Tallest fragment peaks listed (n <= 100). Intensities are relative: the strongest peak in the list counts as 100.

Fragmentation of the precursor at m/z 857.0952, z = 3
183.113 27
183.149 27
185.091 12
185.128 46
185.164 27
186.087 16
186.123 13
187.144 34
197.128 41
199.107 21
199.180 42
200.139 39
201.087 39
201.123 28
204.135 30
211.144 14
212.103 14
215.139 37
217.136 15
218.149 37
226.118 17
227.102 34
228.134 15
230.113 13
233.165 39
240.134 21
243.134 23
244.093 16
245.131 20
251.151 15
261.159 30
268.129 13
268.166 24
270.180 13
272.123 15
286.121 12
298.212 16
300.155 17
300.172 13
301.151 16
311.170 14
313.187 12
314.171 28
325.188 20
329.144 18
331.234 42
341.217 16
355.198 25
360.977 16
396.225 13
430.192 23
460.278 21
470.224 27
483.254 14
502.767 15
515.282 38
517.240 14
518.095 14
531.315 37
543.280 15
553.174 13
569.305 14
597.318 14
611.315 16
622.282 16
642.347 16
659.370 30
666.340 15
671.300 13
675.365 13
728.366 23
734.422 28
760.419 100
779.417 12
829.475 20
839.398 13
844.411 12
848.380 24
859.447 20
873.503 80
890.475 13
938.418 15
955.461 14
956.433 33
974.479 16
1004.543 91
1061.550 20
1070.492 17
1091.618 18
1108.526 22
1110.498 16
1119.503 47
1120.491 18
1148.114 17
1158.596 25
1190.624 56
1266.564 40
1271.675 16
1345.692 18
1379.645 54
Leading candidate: GVDPEKDQSYFLWMLTQAELAK, probability 99%
Monoisotopic mass: 2568.2570 Da
Precursor error: +2.6 ppm
Bonds covered: 13 of 21
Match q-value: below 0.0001
Protein: tRNA-specific 2-thiouridylase MnmA (mnmA, Q8KBD3)
Residues: 139-160
Species: Chlorobaculum tepidum
Order taken from the database: G1-D3, P4-S9, A21-K22
Marked peaks:
m/z 200.139: y2-18
m/z 201.123: y2-17
m/z 218.149: y2
m/z 272.123: b3
m/z 301.151: internal TQA
m/z 314.171: internal AEL
m/z 329.144: internal QAE
m/z 331.234: y3
m/z 355.198: internal PEK
m/z 430.192: internal TQAE
m/z 460.278: y4
m/z 470.224: internal DPEK
m/z 531.315: y5
m/z 642.347: y6-17
m/z 659.370: y6
m/z 760.419: y7
m/z 873.503: y8
m/z 938.418: b9-18
m/z 956.433: b9
m/z 1004.543: y9
m/z 1119.503: b10
m/z 1190.624: y10
m/z 1266.564: b11
m/z 1379.645: b12

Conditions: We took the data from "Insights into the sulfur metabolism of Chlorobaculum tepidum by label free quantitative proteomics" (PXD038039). The sample is from Chlorobaculum tepidum TLS. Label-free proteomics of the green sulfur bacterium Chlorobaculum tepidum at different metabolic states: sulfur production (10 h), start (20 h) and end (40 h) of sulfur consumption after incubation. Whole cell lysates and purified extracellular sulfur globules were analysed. Recorded for this sample: material: whole cell lysate; time: 20 hours post incubation. Proteins were cut into peptides with trypsin. The data were collected using HCD fragmentation.